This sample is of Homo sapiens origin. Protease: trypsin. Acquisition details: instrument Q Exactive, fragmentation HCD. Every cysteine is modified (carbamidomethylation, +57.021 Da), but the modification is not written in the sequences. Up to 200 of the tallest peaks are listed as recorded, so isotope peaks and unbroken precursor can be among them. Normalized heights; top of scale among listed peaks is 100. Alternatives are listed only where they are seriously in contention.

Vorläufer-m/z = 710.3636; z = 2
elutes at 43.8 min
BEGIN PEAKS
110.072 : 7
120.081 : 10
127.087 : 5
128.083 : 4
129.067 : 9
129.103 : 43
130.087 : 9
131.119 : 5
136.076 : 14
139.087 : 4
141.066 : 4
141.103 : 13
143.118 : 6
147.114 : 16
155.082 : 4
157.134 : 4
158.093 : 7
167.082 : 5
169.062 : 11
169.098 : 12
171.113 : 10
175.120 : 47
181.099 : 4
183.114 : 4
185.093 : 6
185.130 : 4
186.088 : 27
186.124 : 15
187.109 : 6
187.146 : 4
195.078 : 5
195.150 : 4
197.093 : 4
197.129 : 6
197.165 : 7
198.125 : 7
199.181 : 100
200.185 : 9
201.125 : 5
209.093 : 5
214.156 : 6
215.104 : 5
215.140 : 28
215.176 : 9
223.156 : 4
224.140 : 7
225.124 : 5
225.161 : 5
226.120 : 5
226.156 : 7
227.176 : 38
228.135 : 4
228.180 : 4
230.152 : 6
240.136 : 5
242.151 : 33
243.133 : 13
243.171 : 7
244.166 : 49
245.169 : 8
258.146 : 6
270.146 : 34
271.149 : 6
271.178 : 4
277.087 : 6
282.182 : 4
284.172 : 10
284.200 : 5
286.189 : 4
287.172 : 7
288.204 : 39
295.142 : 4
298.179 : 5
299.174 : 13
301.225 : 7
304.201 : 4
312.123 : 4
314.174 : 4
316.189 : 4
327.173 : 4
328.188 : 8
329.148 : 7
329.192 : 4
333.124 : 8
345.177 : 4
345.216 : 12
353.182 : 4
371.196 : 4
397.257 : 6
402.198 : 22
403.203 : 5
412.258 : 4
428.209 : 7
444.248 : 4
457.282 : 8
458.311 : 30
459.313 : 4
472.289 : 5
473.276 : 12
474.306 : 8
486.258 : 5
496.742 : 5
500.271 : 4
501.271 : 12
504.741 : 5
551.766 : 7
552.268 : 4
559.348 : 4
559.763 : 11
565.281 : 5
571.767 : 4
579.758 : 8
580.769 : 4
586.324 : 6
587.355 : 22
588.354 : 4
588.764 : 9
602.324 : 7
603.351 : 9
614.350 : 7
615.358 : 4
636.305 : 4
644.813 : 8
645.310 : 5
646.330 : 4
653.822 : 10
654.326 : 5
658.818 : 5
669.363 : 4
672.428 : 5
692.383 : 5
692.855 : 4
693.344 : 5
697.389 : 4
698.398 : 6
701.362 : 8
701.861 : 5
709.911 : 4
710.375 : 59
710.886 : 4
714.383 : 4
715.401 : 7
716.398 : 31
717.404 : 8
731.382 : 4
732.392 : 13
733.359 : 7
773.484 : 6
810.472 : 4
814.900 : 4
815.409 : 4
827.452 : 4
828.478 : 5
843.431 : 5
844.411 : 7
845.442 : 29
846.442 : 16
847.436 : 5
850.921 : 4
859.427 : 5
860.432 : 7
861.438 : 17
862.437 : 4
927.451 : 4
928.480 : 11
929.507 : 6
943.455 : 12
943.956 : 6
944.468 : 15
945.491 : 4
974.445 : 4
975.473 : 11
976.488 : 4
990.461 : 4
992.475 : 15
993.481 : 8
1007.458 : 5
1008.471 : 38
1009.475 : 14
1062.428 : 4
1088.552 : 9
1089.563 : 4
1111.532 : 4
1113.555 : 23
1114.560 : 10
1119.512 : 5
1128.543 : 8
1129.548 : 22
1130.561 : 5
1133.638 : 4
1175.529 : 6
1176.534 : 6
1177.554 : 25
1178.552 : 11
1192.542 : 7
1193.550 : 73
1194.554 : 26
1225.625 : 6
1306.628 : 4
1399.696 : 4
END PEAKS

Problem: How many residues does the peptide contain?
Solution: Peptide length = 12 residues.

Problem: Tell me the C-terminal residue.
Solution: R (arginine).

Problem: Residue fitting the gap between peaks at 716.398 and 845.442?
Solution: Gap of 129.044 observed, consistent with residue mass 129.043 for glutamate (E).

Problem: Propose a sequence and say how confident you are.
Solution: LLGQM(diox)EEEGILR
Reliability: 90%

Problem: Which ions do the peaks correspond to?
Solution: y1 (175.12), y2 (288.20), y4 (458.31), y5 (587.36), y6 (716.40), y7 (845.44), y8 (1008.47), y8^2 (504.74), y10 (1193.55), y11 (1306.63), y11^2 (653.82), b2 (227.18), b3 (284.20), b4 (412.26), y1-NH3 (158.09), y2-NH3 (271.18), y8-H2O (990.46), y9-NH3 (1119.51), y9-H2O^2 (559.76), y10-NH3^2 (588.76), y11-H2O^2 (644.81), a2 (199.18), prec-H2O^2 (701.36), internal LGQ (299.17), a2 13C (200.19), b2 13C (228.18), y4 13C (459.31), y5 13C (588.35), y11-H2O^2 13C (645.31), y11^2 13C (654.33), prec-H2O^2 13C (701.86), y6 13C (717.40), y7 13C (846.44), y8 13C (1009.48), y10 13C (1194.55)

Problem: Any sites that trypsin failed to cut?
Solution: Missed cleavages: none.

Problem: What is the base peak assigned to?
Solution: m/z 199.181, ion a2, the first 2 residues (LL), charge 1+, minus CO.

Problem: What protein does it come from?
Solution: Phosphoenolpyruvate carboxykinase, cytosolic [GTP] (PCK1, P35558), residues 56 to 67.

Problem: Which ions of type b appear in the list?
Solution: b2, b3 and b4.